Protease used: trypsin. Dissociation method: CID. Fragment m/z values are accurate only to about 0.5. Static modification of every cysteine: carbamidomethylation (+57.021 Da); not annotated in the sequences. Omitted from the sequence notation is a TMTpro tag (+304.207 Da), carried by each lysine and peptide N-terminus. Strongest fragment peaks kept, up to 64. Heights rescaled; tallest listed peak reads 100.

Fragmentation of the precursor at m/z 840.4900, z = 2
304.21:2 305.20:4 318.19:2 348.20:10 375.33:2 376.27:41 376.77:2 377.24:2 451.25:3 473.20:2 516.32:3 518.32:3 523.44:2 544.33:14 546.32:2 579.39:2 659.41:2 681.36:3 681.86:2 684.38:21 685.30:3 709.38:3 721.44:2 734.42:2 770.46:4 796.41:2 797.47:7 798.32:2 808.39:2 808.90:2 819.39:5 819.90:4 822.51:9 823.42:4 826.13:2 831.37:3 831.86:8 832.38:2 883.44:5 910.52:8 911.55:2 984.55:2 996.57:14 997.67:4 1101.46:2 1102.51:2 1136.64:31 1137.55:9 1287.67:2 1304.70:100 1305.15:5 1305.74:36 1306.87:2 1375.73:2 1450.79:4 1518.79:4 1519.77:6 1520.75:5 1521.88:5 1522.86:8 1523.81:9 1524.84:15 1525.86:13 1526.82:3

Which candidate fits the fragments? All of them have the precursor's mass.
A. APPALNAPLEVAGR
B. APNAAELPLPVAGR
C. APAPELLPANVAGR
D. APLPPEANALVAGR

Choice C, APAPELLPANVAGR.

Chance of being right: 0.99
Identified fragments:
1304.70 y13
376.27 b1
1136.64 y11
684.38 y7
544.33 b3
996.57 b7
348.20 a1
1137.55 y11+i
910.52 y9
797.47 y8
883.44 b6
770.46 b5
997.67 b7+i
685.30 y7+i
798.32 y8+i
911.55 y9+i